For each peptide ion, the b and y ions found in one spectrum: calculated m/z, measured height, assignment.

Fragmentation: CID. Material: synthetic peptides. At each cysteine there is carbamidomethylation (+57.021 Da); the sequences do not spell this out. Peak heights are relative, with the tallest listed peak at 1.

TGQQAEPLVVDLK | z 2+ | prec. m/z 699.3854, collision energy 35
mz 260.197 rel 0.09 ion y2
mz 287.135 rel 0.07 ion b3
mz 343.726 rel 0.01 ion y6^2
mz 375.224 rel 0.16 ion y3
mz 392.252 rel 0.01 ion y7^2
mz 415.194 rel 0.12 ion b4
mz 474.292 rel 0.31 ion y4
mz 486.231 rel 0.18 ion b5
mz 492.292 rel 0.01 ion y9^2
mz 556.322 rel 0.02 ion y10^2
mz 573.361 rel 0.07 ion y5
mz 615.273 rel 0.29 ion b6
mz 620.351 rel 0.12 ion y11^2
mz 648.862 rel 0.02 ion y12^2
mz 686.445 rel 0.02 ion y6
mz 712.326 rel 0.01 ion b7
mz 783.497 rel 1.00 ion y7
mz 825.410 rel 0.05 ion b8
mz 912.540 rel 0.67 ion y8
mz 924.479 rel 0.29 ion b9
mz 983.577 rel 0.59 ion y9
mz 1023.547 rel 0.18 ion b10
mz 1111.636 rel 0.26 ion y10
mz 1138.574 rel 0.10 ion b11
mz 1239.694 rel 0.01 ion y11
mz 1251.658 rel 0.05 ion b12
mz 1296.716 rel 0.01 ion y12

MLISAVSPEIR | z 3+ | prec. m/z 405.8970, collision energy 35
mz 144.605 rel 0.01 ion y2^2
mz 175.119 rel 0.14 ion y1
mz 209.126 rel 0.01 ion y3^2
mz 245.132 rel 0.80 ion b2
mz 257.653 rel 0.04 ion y4^2
mz 288.203 rel 0.09 ion y2
mz 301.169 rel 0.04 ion y5^2
mz 358.216 rel 0.10 ion b3
mz 386.222 rel 0.07 ion y7^2
mz 417.246 rel 0.03 ion y3
mz 429.738 rel 0.07 ion y8^2
mz 445.248 rel 0.04 ion b4
mz 486.280 rel 1.00 ion y9^2
mz 514.298 rel 0.07 ion y4
mz 516.285 rel 0.05 ion b5
mz 542.822 rel 0.20 ion y10^2
mz 601.330 rel 0.03 ion y5
mz 615.353 rel 0.03 ion b6
mz 700.399 rel 0.01 ion y6
mz 702.385 rel 0.01 ion b7
mz 771.436 rel 0.01 ion y7
mz 799.438 rel 0.01 ion b8
mz 858.468 rel 0.01 ion y8

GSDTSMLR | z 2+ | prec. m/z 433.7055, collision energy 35
mz 145.061 rel 0.17 ion b2
mz 175.119 rel 0.20 ion y1
mz 260.088 rel 0.14 ion b3
mz 288.203 rel 0.61 ion y2
mz 304.165 rel 0.11 ion y5^2
mz 361.135 rel 0.74 ion b4
mz 405.195 rel 0.13 ion y7^2
mz 419.243 rel 0.96 ion y3
mz 448.167 rel 0.32 ion b5
mz 506.276 rel 1.00 ion y4
mz 579.208 rel 0.29 ion b6
mz 607.323 rel 0.58 ion y5
mz 692.292 rel 0.17 ion b7
mz 722.350 rel 0.83 ion y6
mz 809.382 rel 0.01 ion y7

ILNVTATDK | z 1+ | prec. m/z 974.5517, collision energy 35
mz 341.218 rel 0.23 ion b3
mz 363.187 rel 0.25 ion y3
mz 434.225 rel 0.55 ion y4
mz 440.287 rel 0.25 ion b4
mz 535.272 rel 1.00 ion y5
mz 541.334 rel 0.19 ion b5
mz 612.372 rel 0.36 ion b6
mz 634.341 rel 0.40 ion y6
mz 713.419 rel 0.27 ion b7
mz 748.384 rel 0.66 ion y7
mz 828.446 rel 0.34 ion b8
mz 861.468 rel 0.14 ion y8

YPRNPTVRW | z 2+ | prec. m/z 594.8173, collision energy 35
mz 205.097 rel 0.09 ion y1
mz 261.123 rel 0.02 ion b2
mz 266.137 rel 0.01 ion b4^2
mz 281.161 rel 0.01 ion y4^2
mz 361.198 rel 0.04 ion y2
mz 365.188 rel 0.04 ion b6^2
mz 414.722 rel 0.02 ion b7^2
mz 417.224 rel 0.12 ion b3
mz 460.267 rel 0.05 ion y3
mz 464.759 rel 0.30 ion y7^2
mz 492.772 rel 1.00 ion b8^2
mz 513.286 rel 0.14 ion y8^2
mz 531.267 rel 0.22 ion b4
mz 561.314 rel 0.04 ion y4
mz 628.320 rel 0.02 ion b5
mz 658.367 rel 0.41 ion y5
mz 729.368 rel 0.09 ion b6
mz 772.410 rel 0.47 ion y6
mz 828.436 rel 0.30 ion b7
mz 928.511 rel 0.02 ion y7
mz 984.537 rel 0.09 ion b8
mz 1025.564 rel 0.01 ion y8

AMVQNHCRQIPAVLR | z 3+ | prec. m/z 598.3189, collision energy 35
mz 175.119 rel 0.04 ion y1
mz 203.085 rel 0.08 ion b2
mz 278.184 rel 0.05 ion y5^2
mz 288.203 rel 0.01 ion y2
mz 302.153 rel 0.04 ion b3
mz 334.726 rel 0.01 ion y6^2
mz 341.160 rel 0.01 ion b6^2
mz 387.271 rel 0.03 ion y3
mz 421.176 rel 0.01 ion b7^2
mz 430.212 rel 0.01 ion b4
mz 458.309 rel 0.03 ion y4
mz 476.806 rel 0.12 ion y8^2
mz 499.226 rel 0.14 ion b8^2
mz 544.255 rel 0.07 ion b5
mz 555.361 rel 1.00 ion y5
mz 556.821 rel 0.33 ion y9^2
mz 563.256 rel 0.39 ion b9^2
mz 619.798 rel 0.56 ion b10^2
mz 625.351 rel 0.21 ion y10^2
mz 668.324 rel 0.06 ion b11^2
mz 668.445 rel 0.06 ion y6
mz 681.314 rel 0.09 ion b6
mz 682.372 rel 0.44 ion y11^2
mz 703.843 rel 0.05 ion b12^2
mz 746.402 rel 0.73 ion y12^2
mz 753.377 rel 0.07 ion b13^2
mz 795.936 rel 0.92 ion y13^2
mz 809.919 rel 0.10 ion b14^2
mz 841.344 rel 0.05 ion b7
mz 861.456 rel 0.05 ion y14^2
mz 952.605 rel 0.01 ion y8
mz 997.445 rel 0.02 ion b8
mz 1112.636 rel 0.01 ion y9
mz 1125.504 rel 0.01 ion b9
mz 1238.588 rel 0.02 ion b10

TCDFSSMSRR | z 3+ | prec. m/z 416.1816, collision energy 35
mz 166.114 rel 0.01 ion y2^2
mz 175.119 rel 0.04 ion y1
mz 209.630 rel 0.01 ion y3^2
mz 262.086 rel 0.08 ion b2
mz 275.150 rel 0.01 ion y4^2
mz 318.666 rel 0.01 ion y5^2
mz 362.182 rel 0.04 ion y6^2
mz 377.113 rel 0.03 ion b3
mz 435.716 rel 0.16 ion y7^2
mz 493.230 rel 1.00 ion y8^2
mz 524.181 rel 0.08 ion b4
mz 536.713 rel 0.01 ion b9^2
mz 549.293 rel 0.01 ion y4
mz 573.245 rel 0.19 ion y9^2
mz 611.213 rel 0.01 ion b5
mz 636.325 rel 0.01 ion y5
mz 698.245 rel 0.01 ion b6
mz 829.286 rel 0.01 ion b7
mz 870.425 rel 0.01 ion y7

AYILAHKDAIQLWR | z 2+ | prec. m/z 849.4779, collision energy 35
mz 348.192 rel 0.13 ion b3
mz 361.198 rel 0.04 ion y2
mz 399.237 rel 0.01 ion b7^2
mz 451.248 rel 0.01 ion y7^2
mz 461.276 rel 0.08 ion b4
mz 474.282 rel 0.09 ion y3
mz 492.269 rel 0.01 ion b9^2
mz 515.296 rel 0.04 ion y8^2
mz 532.313 rel 0.09 ion b5
mz 583.825 rel 0.33 ion y9^2
mz 602.341 rel 0.21 ion y4
mz 612.840 rel 0.01 ion b11^2
mz 619.344 rel 0.21 ion y10^2
mz 669.372 rel 0.27 ion b6
mz 669.382 rel 0.27 ion b12^2
mz 675.886 rel 0.32 ion y11^2
mz 715.425 rel 0.14 ion y5
mz 732.428 rel 0.28 ion y12^2
mz 762.422 rel 0.04 ion b13^2
mz 786.462 rel 0.55 ion y6
mz 797.467 rel 0.37 ion b7
mz 813.959 rel 0.07 ion y13^2
mz 901.489 rel 0.88 ion y7
mz 912.494 rel 0.22 ion b8
mz 983.531 rel 0.08 ion b9
mz 1029.584 rel 0.80 ion y8
mz 1096.615 rel 0.21 ion b10
mz 1166.643 rel 1.00 ion y9
mz 1224.674 rel 0.10 ion b11
mz 1237.680 rel 0.45 ion y10
mz 1337.758 rel 0.09 ion b12
mz 1350.764 rel 0.12 ion y11
mz 1463.848 rel 0.02 ion y12
mz 1523.837 rel 0.12 ion b13

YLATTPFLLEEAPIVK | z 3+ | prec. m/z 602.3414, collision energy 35
mz 180.136 rel 0.01 ion y3^2
mz 228.663 rel 0.04 ion y4^2
mz 246.181 rel 0.08 ion y2
mz 264.181 rel 0.02 ion y5^2
mz 277.155 rel 0.11 ion b2
mz 328.703 rel 0.02 ion y6^2
mz 348.192 rel 0.04 ion b3
mz 359.265 rel 0.09 ion y3
mz 393.224 rel 0.26 ion y7^2
mz 449.239 rel 0.12 ion b4
mz 449.766 rel 0.62 ion y8^2
mz 456.318 rel 1.00 ion y4
mz 506.308 rel 0.24 ion y9^2
mz 527.355 rel 0.60 ion y5
mz 550.287 rel 0.24 ion b5
mz 579.842 rel 0.55 ion y10^2
mz 628.368 rel 0.35 ion y11^2
mz 647.340 rel 0.06 ion b6
mz 656.398 rel 0.81 ion y6
mz 678.892 rel 0.70 ion y12^2
mz 729.416 rel 0.14 ion y13^2
mz 764.935 rel 0.14 ion y14^2
mz 785.440 rel 0.86 ion y7
mz 794.408 rel 0.25 ion b7
mz 821.477 rel 0.69 ion y15^2
mz 898.524 rel 0.15 ion y8
mz 907.492 rel 0.13 ion b8
mz 1011.608 rel 0.03 ion y9
mz 1020.576 rel 0.06 ion b9
mz 1149.619 rel 0.01 ion b10
mz 1158.677 rel 0.01 ion y10
mz 1356.777 rel 0.01 ion y12

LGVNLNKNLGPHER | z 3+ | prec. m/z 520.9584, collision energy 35
mz 171.113 rel 0.05 ion b2
mz 175.119 rel 0.07 ion y1
mz 221.114 rel 0.03 ion y3^2
mz 269.640 rel 0.11 ion y4^2
mz 270.181 rel 0.09 ion b3
mz 298.151 rel 0.17 ion y5^2
mz 304.162 rel 0.05 ion y2
mz 354.693 rel 0.12 ion y6^2
mz 370.227 rel 0.02 ion b7^2
mz 384.224 rel 0.07 ion b4
mz 411.714 rel 0.08 ion y7^2
mz 427.248 rel 0.13 ion b8^2
mz 441.220 rel 0.10 ion y3
mz 475.762 rel 0.13 ion y8^2
mz 483.790 rel 0.85 ion b9^2
mz 497.308 rel 0.09 ion b5
mz 512.301 rel 0.48 ion b10^2
mz 532.783 rel 0.17 ion y9^2
mz 538.273 rel 0.43 ion y4
mz 589.325 rel 0.35 ion y10^2
mz 595.295 rel 0.59 ion y5
mz 611.351 rel 0.09 ion b6
mz 629.357 rel 0.09 ion b12^2
mz 646.347 rel 1.00 ion y11^2
mz 693.878 rel 0.07 ion b13^2
mz 695.881 rel 0.23 ion y12^2
mz 708.379 rel 0.17 ion y6
mz 724.392 rel 0.48 ion y13^2
mz 739.446 rel 0.09 ion b7
mz 822.422 rel 0.08 ion y7
mz 853.489 rel 0.09 ion b8
mz 950.517 rel 0.01 ion y8
mz 966.573 rel 0.04 ion b9
mz 1023.595 rel 0.04 ion b10
mz 1064.560 rel 0.01 ion y9
mz 1120.647 rel 0.01 ion b11
mz 1177.644 rel 0.01 ion y10

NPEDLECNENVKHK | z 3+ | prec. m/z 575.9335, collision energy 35
mz 212.103 rel 0.08 ion b2
mz 256.171 rel 0.01 ion y4^2
mz 284.172 rel 0.11 ion y2
mz 313.193 rel 0.04 ion y5^2
mz 341.146 rel 0.08 ion b3
mz 412.267 rel 0.06 ion y3
mz 434.735 rel 0.06 ion y7^2
mz 456.173 rel 0.08 ion b4
mz 511.335 rel 0.07 ion y4
mz 514.751 rel 0.33 ion y8^2
mz 569.257 rel 0.03 ion b5
mz 579.272 rel 0.05 ion y9^2
mz 625.378 rel 0.03 ion y5
mz 635.814 rel 0.21 ion y10^2
mz 693.328 rel 1.00 ion y11^2
mz 698.299 rel 0.07 ion b6
mz 721.814 rel 0.01 ion b12^2
mz 754.421 rel 0.06 ion y6
mz 757.849 rel 0.77 ion y12^2
mz 790.344 rel 0.13 ion b13^2
mz 806.375 rel 0.27 ion y13^2
mz 858.330 rel 0.02 ion b7
mz 868.464 rel 0.02 ion y7
mz 972.373 rel 0.01 ion b8
mz 1028.494 rel 0.01 ion y8
mz 1101.415 rel 0.01 ion b9
mz 1157.537 rel 0.01 ion y9
mz 1215.458 rel 0.01 ion b10
mz 1314.527 rel 0.02 ion b11
mz 1442.622 rel 0.01 ion b12